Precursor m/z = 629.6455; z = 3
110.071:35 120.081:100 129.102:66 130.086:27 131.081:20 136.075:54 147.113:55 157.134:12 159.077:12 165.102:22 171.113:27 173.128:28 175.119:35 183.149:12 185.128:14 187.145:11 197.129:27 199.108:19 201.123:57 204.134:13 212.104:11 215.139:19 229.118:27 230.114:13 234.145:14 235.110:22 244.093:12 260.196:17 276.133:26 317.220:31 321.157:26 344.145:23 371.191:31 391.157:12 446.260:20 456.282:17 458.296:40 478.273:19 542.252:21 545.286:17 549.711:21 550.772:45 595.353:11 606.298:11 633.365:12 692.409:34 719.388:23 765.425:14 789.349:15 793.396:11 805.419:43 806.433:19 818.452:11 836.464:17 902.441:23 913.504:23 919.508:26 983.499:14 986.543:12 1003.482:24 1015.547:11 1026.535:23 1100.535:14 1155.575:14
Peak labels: [(120.081, "Imm-F"), (129.102, "y1-H2O"), (201.123, "a2"), (147.113, "y1"), (136.075, "Imm-Y"), (458.296, "y4"), (110.071, "Imm-H"), (692.409, "y6"), (371.191, "int. QIE"), (229.118, "b2"), (130.086, "y1-NH3"), (1026.535, "y9"), (344.145, "b3"), (260.196, "y2"), (1155.575, "y10"), (391.157, "int. DFQ"), (595.353, "y5")]
Proposed sequence: VEDFQIEGYNPHPTIK (confidence 0.99)
Elemental formula: C86H127N21O27
Mass error: -3.4 ppm
Explained intensity: 41%
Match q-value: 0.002
From protein: Thymidylate synthase (Tyms, P07607)
Protein positions: 287-302
Neutral mass: 1885.915 Da
Residues whose order the peaks leave open: V1-E2, F4-I6, G8-N10, P13-T14

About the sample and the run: Organism: Mus musculus. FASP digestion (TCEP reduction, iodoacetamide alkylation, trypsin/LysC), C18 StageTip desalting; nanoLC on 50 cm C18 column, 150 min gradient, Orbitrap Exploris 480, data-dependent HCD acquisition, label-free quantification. Digestion protease: trypsin. Fragmentation by HCD; spectra measured on Orbitrap Exploris 480.